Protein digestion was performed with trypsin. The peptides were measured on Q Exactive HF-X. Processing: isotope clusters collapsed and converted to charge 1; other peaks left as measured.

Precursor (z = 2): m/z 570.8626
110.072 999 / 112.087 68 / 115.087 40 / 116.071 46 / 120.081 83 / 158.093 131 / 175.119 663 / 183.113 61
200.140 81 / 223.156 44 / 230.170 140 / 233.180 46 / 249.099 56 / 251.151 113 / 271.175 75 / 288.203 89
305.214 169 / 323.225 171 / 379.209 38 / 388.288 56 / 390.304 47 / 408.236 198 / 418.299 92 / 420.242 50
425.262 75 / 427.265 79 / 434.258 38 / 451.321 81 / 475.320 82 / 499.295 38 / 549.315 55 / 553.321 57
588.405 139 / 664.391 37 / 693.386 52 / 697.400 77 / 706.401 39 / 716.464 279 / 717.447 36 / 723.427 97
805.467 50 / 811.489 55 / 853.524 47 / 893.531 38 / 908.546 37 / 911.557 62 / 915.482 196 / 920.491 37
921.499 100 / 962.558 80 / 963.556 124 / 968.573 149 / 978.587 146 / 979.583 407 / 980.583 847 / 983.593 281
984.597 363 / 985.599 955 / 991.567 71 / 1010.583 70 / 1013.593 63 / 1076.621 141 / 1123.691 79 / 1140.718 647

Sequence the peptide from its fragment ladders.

The precursor sits at m/z 570.8626 with charge 2+, so the neutral mass is 1139.711 Da.

y ladder from the C-terminus, baseline water + proton = 19.018:
y1 175.119: +156.101 = R
y2 288.203: +113.084 = L/I
y3 425.262: +137.059 = H
y4 553.321: +128.059 = Q
y6 723.427: +170.106 = maybe A + V, or G + L/I; order not shown
Delta (MH+ - last y): 417.29 = L/I with the terminal +304.21

b ions: N-terminus first, starting mass one proton (1.007):
b1 418.299: +417.292 = L/I with the terminal +304.21
b2 475.320: +57.021 = G
b3 588.405: +113.085 = L/I
b4 716.464: +128.059 = Q
b5 853.524: +137.060 = H
Difference between MH+ less water and the last b ion: 269.18 = maybe L/I + R; order not shown

Match = (+304.21)-LGLQHLR, mass (calc.) = 1139.710 Da. The ladders do not distinguish L from I.

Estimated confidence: 95%
Peak labels: 110.072 immonium H; 112.087 immonium R-NH3; 158.093 y1-NH3; 175.119 y1; 271.175 y2-NH3; 288.203 y2; 305.214 tag ion; 379.209 internal LQH; 390.304 a1; 408.236 y3-NH3; 418.299 b1; 425.262 y3; 427.265 b5++; 475.320 b2; 553.321 y4; 588.405 b3; 706.401 y6-NH3; 716.464 b4; 723.427 y6; 853.524 b5; 1140.718 p